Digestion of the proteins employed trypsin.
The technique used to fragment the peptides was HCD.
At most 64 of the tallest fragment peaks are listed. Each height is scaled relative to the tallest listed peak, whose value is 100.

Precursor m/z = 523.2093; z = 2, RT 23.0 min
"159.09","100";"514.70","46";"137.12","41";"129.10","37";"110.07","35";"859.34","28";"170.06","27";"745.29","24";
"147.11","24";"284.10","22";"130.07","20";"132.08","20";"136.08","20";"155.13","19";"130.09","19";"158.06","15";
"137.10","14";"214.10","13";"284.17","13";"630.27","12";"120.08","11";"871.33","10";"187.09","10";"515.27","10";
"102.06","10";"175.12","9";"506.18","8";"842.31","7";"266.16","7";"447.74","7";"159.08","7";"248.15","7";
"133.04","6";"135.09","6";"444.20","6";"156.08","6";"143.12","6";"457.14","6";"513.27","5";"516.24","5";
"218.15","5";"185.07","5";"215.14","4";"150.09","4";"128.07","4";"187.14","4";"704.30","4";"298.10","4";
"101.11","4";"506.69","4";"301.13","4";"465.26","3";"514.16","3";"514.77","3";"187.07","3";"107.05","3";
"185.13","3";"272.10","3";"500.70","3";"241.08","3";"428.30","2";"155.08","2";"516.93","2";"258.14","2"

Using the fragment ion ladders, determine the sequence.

The neutral mass calculated from the precursor m/z 523.2093 and charge 2+ is 1044.404 Da.

From the C-terminus, the y series, with water plus one proton (19.018) as its origin:
y1 147.11: +128.09 = K
y2 284.17: +137.06 = H
y3 444.20: +160.03 = C(+57.02)
y ion 630.27: +186.07 = possibly W, or A + D, or E + G
y ion 745.29: +115.02 = D
y ion 859.34: +114.05 = N
Remainder from the last y ion to MH+: 186.07 = W

These steps get as far as WND(186.07 Da)C[Carbamidomethyl]HK, leaving the gaps open.

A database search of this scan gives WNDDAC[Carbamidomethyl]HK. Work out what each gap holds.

DA accounts for the 186.07 gap (calc. 186.064).
The peptide's calculated mass is 1044.408 Da.

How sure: 90%
Annotation: 147.11 is y1, 284.17 is y2, 444.20 is y3, 630.27 is y5, 745.29 is y6, 859.34 is y7, 301.13 is b2, 129.10 is y1-H2O, 130.09 is y1-NH3, 266.16 is y2-H2O, 842.31 is y7-NH3, 284.10 is b2-NH3, 514.16 is b4-NH3, 514.70 is parent-NH3^2, 159.08 is int(DA-CO), 187.07 is int(DA), 298.10 is int(C[Carbamidomethyl]H), 101.11 is K immonium, 110.07 is H immonium, 133.04 is C(cam) immonium, 159.09 is W immonium